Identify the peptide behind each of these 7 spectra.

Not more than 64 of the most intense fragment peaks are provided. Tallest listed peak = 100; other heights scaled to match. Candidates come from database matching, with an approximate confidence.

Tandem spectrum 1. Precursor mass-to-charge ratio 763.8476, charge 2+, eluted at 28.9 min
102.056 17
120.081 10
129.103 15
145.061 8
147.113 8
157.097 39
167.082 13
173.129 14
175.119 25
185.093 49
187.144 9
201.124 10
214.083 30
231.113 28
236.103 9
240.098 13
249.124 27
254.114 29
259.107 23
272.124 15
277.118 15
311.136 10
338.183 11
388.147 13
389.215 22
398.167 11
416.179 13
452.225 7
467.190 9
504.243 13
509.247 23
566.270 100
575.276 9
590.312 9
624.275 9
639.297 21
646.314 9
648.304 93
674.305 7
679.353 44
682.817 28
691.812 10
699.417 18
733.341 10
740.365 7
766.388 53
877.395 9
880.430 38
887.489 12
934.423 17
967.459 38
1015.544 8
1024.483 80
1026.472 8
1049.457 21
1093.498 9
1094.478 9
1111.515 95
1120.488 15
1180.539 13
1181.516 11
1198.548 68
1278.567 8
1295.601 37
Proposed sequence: GSSPSSGSNSLGGNYR
Confidence: 99%
Could also be: -
Molecular formula: C60H95N21O26
Theoretical neutral mass: 1525.6757 Da
Precursor mass error: +3.2 ppm
Residues the ladder does not order: G1-S2
Peak annotations: {"b2": 145.061, "internal-SP-CO": 157.097, "internal-SP-H2O": 167.082, "internal-SL-CO": 173.129, "y1": 175.119, "internal-SP": 185.093, "internal-SL": 201.124, "b3-H2O": 214.083, "internal-SSP-H2O": 254.114, "internal-SSP": 272.124, "b4-H2O": 311.136, "y2": 338.183, "b5-H2O": 398.167, "b5": 416.179, "y3": 452.225, "y4": 509.247, "y5": 566.270, "y13-H2O++": 639.297, "y13++": 648.304, "y6": 679.353, "y14-H2O++": 682.817, "y7": 766.388, "y8": 880.430, "y9": 967.459, "y10": 1024.483, "y11-H2O": 1093.498, "y11": 1111.515, "y12-H2O": 1180.539, "y12-NH3": 1181.516, "y12": 1198.548, "y13-NH3": 1278.567, "y13": 1295.601}

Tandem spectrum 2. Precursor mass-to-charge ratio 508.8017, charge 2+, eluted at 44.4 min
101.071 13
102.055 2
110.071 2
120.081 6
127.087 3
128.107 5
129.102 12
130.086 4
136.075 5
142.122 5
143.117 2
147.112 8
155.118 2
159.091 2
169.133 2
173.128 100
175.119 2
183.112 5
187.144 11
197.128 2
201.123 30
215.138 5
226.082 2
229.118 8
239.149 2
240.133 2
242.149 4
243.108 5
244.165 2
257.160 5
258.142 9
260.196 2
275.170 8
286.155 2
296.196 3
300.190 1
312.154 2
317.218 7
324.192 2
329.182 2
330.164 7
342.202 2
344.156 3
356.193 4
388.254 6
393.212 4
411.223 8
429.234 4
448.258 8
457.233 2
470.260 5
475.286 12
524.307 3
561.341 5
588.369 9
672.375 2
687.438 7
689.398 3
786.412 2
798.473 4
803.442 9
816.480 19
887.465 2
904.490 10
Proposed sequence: TVEVLSLQK
Confidence: 99%
Could also be: -
Molecular formula: C45H81N11O15
Theoretical neutral mass: 1015.5914 Da
Precursor mass error: -2.5 ppm
Residues the ladder does not order: T1-V2
Peak annotations: {"imm(Q)": 101.071, "imm(E)": 102.055, "y1-H2O": 129.102, "y1-NH3": 130.086, "y1": 147.112, "a2": 173.128, "b2-H2O": 183.112, "b2": 201.123, "internal-VE": 229.118, "internal-LQ": 242.149, "y2-H2O": 257.160, "y2-NH3": 258.142, "y2": 275.170, "internal-VLS": 300.190, "b3-H2O": 312.154, "internal-EVL-H2O": 324.192, "internal-SLQ": 329.182, "b3": 330.164, "internal-EVL": 342.202, "y3": 388.254, "b4-H2O": 411.223, "b4": 429.234, "y4": 475.286, "b5-H2O": 524.307, "y5": 588.369, "y6": 687.438, "y7-H2O": 798.473, "y7": 816.480}

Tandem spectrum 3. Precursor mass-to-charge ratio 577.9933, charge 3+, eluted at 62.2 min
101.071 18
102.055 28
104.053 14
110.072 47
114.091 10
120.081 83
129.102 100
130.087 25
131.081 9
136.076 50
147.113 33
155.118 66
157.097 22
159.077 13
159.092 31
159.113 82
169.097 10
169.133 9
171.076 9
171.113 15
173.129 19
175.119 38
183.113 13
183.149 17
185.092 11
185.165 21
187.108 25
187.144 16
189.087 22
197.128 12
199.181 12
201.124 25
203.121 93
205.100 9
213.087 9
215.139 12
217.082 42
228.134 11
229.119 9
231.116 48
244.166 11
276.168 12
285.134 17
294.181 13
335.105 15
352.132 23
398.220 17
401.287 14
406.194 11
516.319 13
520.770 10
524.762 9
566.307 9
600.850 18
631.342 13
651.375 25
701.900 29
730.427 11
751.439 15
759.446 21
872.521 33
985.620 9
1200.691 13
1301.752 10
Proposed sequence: VMVTTGGTILKDDILR
Confidence: 99%
Could also be: -
Molecular formula: C75H134N20O24S
Theoretical neutral mass: 1730.9601 Da
Precursor mass error: -1.1 ppm
Protein match: ATP-dependent RNA helicase me31b (me31B, P23128)
Residues the ladder does not order: V1-M2, G6-T8
Peak annotations: {"imm(M)": 104.053, "y1": 175.119, "a2": 203.121, "b2": 231.116, "y3": 401.287, "y4": 516.319, "y11++": 600.850, "y5": 631.342, "y12++": 651.375, "y13++": 701.900, "y14++": 751.439, "y6": 759.446, "y7": 872.521, "y8": 985.620, "y11": 1200.691, "y12": 1301.752}

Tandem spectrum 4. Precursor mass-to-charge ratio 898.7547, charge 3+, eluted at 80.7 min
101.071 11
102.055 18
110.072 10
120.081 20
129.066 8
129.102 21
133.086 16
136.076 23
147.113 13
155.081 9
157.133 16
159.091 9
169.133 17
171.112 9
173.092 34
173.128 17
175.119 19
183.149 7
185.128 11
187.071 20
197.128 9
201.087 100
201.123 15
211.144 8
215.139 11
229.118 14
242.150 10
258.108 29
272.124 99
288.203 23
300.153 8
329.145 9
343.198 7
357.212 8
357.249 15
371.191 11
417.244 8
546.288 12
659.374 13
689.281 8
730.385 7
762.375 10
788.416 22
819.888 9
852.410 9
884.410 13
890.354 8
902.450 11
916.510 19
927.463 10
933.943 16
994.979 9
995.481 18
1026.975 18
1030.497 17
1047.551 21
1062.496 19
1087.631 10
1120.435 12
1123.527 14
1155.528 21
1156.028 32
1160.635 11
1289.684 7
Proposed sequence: AEALGEAGEVEDSM(+15.99)ELMKEIEELR
Confidence: 99%
Could also be: -
Molecular formula: C111H184N28O45S2
Theoretical neutral mass: 2693.2412 Da
Precursor mass error: +0.4 ppm
Protein match: Putative RNA-binding protein Alsin2 (Alsin2, Q9VVI1)
Residues the ladder does not order: A1-E2, G5-E6, G8-E9, S13-M14
Peak annotations: {"internal-AG-CO": 101.071, "imm(E)": 102.055, "internal-AG": 129.066, "internal-AL-CO": 157.133, "internal-LG": 171.112, "a2": 173.092, "y1": 175.119, "internal-AL": 185.128, "internal-GE": 187.071, "b2": 201.087, "internal-EV-CO": 201.123, "internal-EV": 229.118, "internal-ALG": 242.150, "internal-GEA": 258.108, "b3": 272.124, "y2": 288.203, "internal-LGE": 300.153, "internal-EALG": 371.191, "y3": 417.244, "y4": 546.288, "y5": 659.374, "y12++": 762.375, "y6": 788.416, "y13++": 819.888, "y14-CH4SO++": 852.410, "y14++": 884.410, "y7": 916.510, "y15++": 933.943, "y17-CH4SO++": 994.979, "y17-CH4SO++ isotope": 995.481, "y17++": 1026.975, "y18-CH4SO++": 1030.497, "y8": 1047.551, "y18++": 1062.496, "y20-CH4SO++": 1123.527, "y20++": 1155.528, "y20++ isotope": 1156.028, "y9": 1160.635, "y10": 1289.684}

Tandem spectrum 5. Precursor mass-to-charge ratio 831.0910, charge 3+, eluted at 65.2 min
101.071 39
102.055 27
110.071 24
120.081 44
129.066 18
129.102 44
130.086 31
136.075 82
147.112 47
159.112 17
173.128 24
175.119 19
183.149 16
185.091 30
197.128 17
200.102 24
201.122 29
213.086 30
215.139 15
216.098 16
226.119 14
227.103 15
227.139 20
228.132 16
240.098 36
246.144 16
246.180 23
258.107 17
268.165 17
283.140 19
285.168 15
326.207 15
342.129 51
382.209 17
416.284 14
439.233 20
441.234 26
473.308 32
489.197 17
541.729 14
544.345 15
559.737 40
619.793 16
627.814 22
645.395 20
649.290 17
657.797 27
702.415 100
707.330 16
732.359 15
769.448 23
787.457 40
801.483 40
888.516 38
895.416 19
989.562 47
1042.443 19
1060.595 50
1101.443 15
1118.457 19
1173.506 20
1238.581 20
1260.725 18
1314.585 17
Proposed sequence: EQGSGNTTSANALTVATSVGTAGGLVK
Confidence: 99%
Could also be: -
Molecular formula: C102H175N31O41
Theoretical neutral mass: 2490.2562 Da
Precursor mass error: -2.0 ppm
Protein match: ENL/AF9-related, isoform B (ear, A0A0B4KG69)
Residues the ladder does not order: E1-Q2, G3-A12, T14-V15, G24-L25
Peak annotations: {"imm(Q)": 101.071, "a1": 102.055, "y1-H2O": 129.102, "y1-NH3": 130.086, "y1": 147.112, "internal-GGL": 228.132, "b2-H2O": 240.098, "y2": 246.180, "b2": 258.107, "y4": 416.284, "y5": 473.308, "y6": 544.345, "y7": 645.395, "y8": 702.415, "y9": 801.483, "y10": 888.516, "y11": 989.562, "y12": 1060.595, "b12-NH3": 1101.443, "b12": 1118.457, "y14": 1260.725, "b14-H2O": 1314.585}

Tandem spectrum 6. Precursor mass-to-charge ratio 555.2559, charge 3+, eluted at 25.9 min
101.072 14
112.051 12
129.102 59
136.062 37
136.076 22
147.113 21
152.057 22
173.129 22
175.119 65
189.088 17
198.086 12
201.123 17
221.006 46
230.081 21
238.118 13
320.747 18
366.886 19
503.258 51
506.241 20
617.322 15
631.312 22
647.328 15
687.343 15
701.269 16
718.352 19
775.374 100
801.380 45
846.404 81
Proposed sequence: ISDDSGGSVAGSQAQER
Confidence: 90%
Could also be: -
Molecular formula: C64H106N22O30
Theoretical neutral mass: 1662.7445 Da
Precursor mass error: +0.8 ppm
Protein match: Uncharacterized protein DmX (Rbcn-3A, Q24593)
Residues the ladder does not order: I1-S2, D3-V9, A14-E16
Peak annotations: {"imm(Q)": 101.072, "a2": 173.129, "y1": 175.119, "b2": 201.123, "y4": 503.258, "y5": 631.312, "b8-H2O": 701.269, "y6": 718.352, "y7": 775.374, "y8": 846.404}

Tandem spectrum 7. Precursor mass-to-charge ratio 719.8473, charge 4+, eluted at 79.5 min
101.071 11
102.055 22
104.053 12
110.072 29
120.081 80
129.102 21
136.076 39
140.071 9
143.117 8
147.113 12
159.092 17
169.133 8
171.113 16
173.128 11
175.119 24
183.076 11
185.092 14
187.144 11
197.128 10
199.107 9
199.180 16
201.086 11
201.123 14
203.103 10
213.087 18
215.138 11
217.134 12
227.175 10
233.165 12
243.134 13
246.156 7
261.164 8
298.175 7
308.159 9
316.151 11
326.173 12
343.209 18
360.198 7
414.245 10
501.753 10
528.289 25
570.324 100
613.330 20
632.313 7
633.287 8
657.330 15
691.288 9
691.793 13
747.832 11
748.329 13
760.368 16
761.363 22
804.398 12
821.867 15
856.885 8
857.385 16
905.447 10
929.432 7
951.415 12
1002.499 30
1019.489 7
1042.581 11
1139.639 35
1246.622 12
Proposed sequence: ETIETPWHVGIDHDPFPTFENAPAR
Confidence: 90%
Could also be: -
Molecular formula: C131H186N34O40
Theoretical neutral mass: 2875.3566 Da
Precursor mass error: +1.2 ppm
Residues the ladder does not order: E1-D14, P15-F16
Peak annotations: {"a1": 102.055, "imm(H)": 110.072, "imm(F)": 120.081, "imm(W)": 159.092, "y1": 175.119, "a2": 203.103, "b2-H2O": 213.087, "y2": 246.156, "b3-H2O": 326.173, "y3": 343.209, "y4": 414.245, "y9++": 501.753, "y5": 528.289, "y6": 657.330, "y7": 804.398, "y8": 905.447, "y9": 1002.499, "y11": 1246.622}

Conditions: This sample is of Drosophila melanogaster origin. Proteins were proteolysed with trypsin. The measurements used Q Exactive as the mass spectrometer and HCD for fragmentation.